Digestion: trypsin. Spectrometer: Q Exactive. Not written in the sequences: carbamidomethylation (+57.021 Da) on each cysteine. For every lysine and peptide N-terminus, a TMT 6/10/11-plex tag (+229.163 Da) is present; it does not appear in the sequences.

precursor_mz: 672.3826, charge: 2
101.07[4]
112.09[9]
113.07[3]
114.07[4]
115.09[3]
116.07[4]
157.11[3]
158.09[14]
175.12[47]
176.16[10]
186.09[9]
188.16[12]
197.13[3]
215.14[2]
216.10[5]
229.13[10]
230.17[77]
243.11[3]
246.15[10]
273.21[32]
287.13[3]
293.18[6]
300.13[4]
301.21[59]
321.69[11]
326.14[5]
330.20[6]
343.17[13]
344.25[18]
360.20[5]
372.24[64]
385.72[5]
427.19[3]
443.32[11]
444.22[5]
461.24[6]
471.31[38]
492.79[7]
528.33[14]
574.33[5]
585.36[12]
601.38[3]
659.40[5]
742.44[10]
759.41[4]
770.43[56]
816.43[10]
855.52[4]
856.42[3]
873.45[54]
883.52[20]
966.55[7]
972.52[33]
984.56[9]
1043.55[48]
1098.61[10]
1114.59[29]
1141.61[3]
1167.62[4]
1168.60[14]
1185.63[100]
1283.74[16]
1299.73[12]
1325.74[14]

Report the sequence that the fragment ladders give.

The precursor has m/z 672.3826 and charge 2+, which gives a neutral mass of 1342.751 Da.

Reading from the C-terminal end, the y series starts at water plus a proton (19.018):
y1 175.12: +156.10 = R
y2 246.15: +71.03 = A
y3 360.20: +114.05 = N
y4 461.24: +101.04 = T
y5 574.33: +113.09 = L/I
y7 759.41: +185.08 = a gap, perhaps A + N, or G + Q
y8 816.43: +57.02 = G
y9 873.45: +57.02 = G
y10 972.52: +99.07 = V
y11 1043.55: +71.03 = A
From the last y ion to the intact peptide (MH+): 300.21 = A with the terminal +229.16

Take a proton (1.007) as the start and read the b series from the N-terminus:
b1 301.21: +300.20 = A with the terminal +229.16
b2 372.24: +71.03 = A
b3 471.31: +99.07 = V
b4 528.33: +57.02 = G
b5 585.36: +57.03 = G
b7 770.43: +185.07 = a gap, perhaps A + N, or G + Q
b8 883.52: +113.09 = L/I
b9 984.56: +101.04 = T
b10 1098.61: +114.05 = N
Last b ion to MH+ minus water: 227.14 = a gap, perhaps A + R, or L/I + N, or Q + V

That gives AAVGG(185.07 Da)LTNAR; these steps do not settle the rest. L = Leu or Ile.

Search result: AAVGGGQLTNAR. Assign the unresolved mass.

185.07 = GQ (calculated 185.080)
The whole peptide comes to 1342.752 Da, against 1342.751 measured.

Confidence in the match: 99%
Identified fragments: 101.07 = immonium Q, 112.09 = immonium R-NH3, 157.11 = y1-H2O, 158.09 = y1-NH3, 175.12 = y1, 186.09 = internal-GQ, 197.13 = internal-LT-H2O, 215.14 = internal-LT, 216.10 = internal-TN, 229.13 = y2-NH3, 230.17 = intact tag, 243.11 = internal-GGQ, 246.15 = y2, 273.21 = a1, 287.13 = internal-TNA, 300.13 = internal-GGGQ, 301.21 = b1, 343.17 = y3-NH3, 344.25 = a2, 360.20 = y3, 372.24 = b2, 443.32 = a3, 444.22 = y4-NH3, 461.24 = y4, 471.31 = b3, 528.33 = b4, 574.33 = y5, 585.36 = b5, 742.44 = a7, 759.41 = y7, 770.43 = b7, 816.43 = y8, 855.52 = a8, 856.42 = y9-NH3, 873.45 = y9, 883.52 = b8, 966.55 = b9-H2O, 972.52 = y10, 984.56 = b9, 1043.55 = y11, 1098.61 = b10